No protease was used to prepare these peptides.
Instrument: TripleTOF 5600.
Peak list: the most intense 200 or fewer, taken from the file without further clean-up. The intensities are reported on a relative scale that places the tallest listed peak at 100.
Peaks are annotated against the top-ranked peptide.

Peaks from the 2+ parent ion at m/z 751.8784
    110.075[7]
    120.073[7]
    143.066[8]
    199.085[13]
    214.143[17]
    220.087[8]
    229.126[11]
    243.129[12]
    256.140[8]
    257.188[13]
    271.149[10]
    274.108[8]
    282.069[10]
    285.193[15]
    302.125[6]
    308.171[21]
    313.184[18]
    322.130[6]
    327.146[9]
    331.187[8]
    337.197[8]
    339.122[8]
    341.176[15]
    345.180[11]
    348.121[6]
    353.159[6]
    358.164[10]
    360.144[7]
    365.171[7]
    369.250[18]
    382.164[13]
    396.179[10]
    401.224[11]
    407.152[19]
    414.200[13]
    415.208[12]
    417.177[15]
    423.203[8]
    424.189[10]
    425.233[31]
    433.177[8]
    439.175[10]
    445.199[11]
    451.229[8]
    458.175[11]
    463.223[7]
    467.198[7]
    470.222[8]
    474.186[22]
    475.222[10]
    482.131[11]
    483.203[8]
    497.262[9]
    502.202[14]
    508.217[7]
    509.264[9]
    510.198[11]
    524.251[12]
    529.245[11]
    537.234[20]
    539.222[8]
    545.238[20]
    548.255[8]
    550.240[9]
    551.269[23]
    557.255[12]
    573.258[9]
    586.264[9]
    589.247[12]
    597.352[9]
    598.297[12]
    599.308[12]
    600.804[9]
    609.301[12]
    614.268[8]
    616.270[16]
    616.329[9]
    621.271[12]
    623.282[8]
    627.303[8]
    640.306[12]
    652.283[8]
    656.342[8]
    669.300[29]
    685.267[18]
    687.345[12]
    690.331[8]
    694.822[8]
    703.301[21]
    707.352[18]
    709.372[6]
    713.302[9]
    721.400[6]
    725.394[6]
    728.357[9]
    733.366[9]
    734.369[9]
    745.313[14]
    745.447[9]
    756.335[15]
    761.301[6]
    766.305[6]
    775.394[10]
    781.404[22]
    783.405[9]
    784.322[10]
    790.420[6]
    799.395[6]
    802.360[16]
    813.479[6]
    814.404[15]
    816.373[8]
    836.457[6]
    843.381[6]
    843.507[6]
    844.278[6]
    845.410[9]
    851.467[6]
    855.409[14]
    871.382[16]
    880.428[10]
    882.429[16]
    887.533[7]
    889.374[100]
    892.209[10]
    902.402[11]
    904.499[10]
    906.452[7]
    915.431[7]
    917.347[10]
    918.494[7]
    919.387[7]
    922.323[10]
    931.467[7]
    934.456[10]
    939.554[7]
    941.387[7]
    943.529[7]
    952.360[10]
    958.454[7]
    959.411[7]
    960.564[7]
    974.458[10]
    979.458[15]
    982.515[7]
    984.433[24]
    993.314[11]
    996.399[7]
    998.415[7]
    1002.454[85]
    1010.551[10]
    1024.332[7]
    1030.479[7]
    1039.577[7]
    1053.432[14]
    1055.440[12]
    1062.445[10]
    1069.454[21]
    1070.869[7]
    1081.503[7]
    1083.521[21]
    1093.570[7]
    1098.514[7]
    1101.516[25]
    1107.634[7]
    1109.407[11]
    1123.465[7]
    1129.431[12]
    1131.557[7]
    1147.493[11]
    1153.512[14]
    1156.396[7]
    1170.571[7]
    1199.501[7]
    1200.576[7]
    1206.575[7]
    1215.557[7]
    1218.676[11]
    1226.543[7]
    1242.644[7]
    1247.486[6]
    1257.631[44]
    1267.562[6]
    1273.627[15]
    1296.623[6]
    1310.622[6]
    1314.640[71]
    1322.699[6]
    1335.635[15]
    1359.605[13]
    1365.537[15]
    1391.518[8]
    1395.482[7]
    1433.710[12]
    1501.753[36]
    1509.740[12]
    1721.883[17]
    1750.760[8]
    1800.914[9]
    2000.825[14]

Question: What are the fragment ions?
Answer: 414.200 is b5+, 545.238 is b6+, 616.270 is b7+, 703.301 is b8+, 889.374 is b10+, 1002.454 is b11+, 1101.516 is b12+, 1200.576 is b13+, 1257.631 is b14+, 1314.640 is b15+, 756.335 is b9-H2O+, 984.433 is b11-H2O+, 1083.521 is b12-H2O+, 1296.623 is b15-H2O+, 974.458 is a11+, 313.184 is internal VVGG, 369.250 is internal IVVG, 529.245 is internal PTGAMA

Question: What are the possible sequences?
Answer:
1. SPTGAMASADIVVGGVA: 99%

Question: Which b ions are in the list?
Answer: b5, b6, b7, b8, b10, b11, b12, b13, b14 and b15.

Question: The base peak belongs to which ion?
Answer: m/z: 889.374 | Ion: b10+ | Description: the first 10 residues (SPTGAMASAD), charge 1+